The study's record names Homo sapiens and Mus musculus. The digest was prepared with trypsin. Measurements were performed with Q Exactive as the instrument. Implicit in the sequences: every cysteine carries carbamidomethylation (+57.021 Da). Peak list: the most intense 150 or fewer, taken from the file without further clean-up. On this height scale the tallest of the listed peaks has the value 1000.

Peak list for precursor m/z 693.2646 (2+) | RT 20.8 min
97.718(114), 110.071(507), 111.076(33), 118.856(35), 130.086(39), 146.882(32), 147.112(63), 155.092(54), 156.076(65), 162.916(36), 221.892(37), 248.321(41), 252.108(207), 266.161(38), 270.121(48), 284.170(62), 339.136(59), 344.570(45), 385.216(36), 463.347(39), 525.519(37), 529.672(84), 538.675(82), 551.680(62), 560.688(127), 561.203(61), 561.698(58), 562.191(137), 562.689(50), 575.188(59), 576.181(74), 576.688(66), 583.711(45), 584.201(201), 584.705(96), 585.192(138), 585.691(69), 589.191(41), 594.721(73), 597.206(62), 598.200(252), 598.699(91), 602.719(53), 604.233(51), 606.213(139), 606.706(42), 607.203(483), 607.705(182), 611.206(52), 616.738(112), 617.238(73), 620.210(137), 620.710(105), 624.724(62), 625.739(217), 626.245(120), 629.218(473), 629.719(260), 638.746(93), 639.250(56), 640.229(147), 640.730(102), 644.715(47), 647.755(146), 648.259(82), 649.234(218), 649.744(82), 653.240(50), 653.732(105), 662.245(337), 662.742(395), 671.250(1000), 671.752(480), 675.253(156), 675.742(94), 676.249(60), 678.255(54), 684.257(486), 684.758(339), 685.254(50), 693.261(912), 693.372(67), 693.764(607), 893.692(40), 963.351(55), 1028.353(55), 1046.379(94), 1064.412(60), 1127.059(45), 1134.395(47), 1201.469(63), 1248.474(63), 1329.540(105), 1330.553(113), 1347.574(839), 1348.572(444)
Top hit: HNSYTCEATHK plus a calcium ion in place of two protons (+37.947 Da), site not determined (40%); something unlisted (60%)
Precursor neutral mass: 1384.515 Da
Ion assignments: immonium H = 110.071, immonium H iso1 = 111.076, y1-NH3 = 130.086, y1 = 147.112, b2 = 252.108, y2-H2O = 266.161, y2 = 284.170, b3 = 339.136, y3 = 385.216, b9++ = 551.680, y5-NH3 = 606.213, b10-H2O++ = 611.206, b10++ = 620.210, b10++ iso1 = 620.710, y10++ = 624.724, p-H2O++ = 684.257, p-H2O++ iso1 = 684.758, p-H2O++ iso2 = 685.254, p++ = 693.261, p++ iso1 = 693.764, y10 = 1248.474